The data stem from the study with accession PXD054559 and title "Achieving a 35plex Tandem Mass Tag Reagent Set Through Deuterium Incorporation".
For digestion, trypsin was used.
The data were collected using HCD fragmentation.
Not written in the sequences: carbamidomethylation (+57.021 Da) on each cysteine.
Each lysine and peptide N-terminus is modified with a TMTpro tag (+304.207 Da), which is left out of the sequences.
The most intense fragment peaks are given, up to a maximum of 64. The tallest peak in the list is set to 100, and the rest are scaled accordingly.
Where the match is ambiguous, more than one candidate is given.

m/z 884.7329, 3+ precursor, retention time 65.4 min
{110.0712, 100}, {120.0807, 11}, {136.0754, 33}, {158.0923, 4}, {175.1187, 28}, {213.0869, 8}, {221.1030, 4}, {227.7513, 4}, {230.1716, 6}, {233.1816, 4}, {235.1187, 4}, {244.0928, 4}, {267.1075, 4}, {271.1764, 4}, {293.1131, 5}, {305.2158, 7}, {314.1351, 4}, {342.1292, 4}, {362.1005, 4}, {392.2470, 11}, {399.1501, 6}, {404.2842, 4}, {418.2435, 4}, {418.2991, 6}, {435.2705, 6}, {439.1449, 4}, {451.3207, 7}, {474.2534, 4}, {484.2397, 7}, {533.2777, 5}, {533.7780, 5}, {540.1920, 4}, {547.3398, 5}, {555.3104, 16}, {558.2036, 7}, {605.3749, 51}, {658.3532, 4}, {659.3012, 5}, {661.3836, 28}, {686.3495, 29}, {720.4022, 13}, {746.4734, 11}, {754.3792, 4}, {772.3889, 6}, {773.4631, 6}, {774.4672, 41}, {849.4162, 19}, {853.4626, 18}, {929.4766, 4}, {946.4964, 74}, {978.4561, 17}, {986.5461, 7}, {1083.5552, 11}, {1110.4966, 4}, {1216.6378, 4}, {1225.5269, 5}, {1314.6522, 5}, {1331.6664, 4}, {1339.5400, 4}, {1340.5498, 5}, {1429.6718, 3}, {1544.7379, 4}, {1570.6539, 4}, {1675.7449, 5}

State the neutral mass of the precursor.
The m/z less the proton mass (1.00728), all multiplied by 3, is 2651.177 Da.

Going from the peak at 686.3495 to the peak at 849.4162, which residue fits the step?
The separation is 163.0667, consistent with tyrosine (Y) at residue mass 163.0633.

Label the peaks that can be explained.
175.1187: y1 +R, 435.2705: y3 +FI, 605.3749: y5 +GI, 720.4022: y6 +D, 946.4964: y8 +PE, 1083.5552: y9 +H, 392.2470: b1 +S, 555.3104: b2 +Y, 686.3495: b3 +M, 849.4162: b4 +Y, 978.4561: b5 +E, 1339.5400: b8 +MDD, 158.0923: y1-NH3, 271.1764: y2-NH3, 418.2435: y3-NH3, 929.4766: y8-NH3, 533.2777: y9-H2O++, 658.3532: a3, 235.1187: internal HP, 267.1075: internal EH, 293.1131: internal YE, 342.1292: internal PED, 362.1005: internal MDD, 399.1501: internal PEDG, 659.3012: internal PEDGIF, 110.0712: imm(H), 120.0807: imm(F), 136.0754: imm(Y), 305.2158: tag ion, 533.7780: y9-H2O++ isotope, 1340.5498: b8 isotope

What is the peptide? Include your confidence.
SYMYEMDDTEHPEDGIFIR [confident, 99%]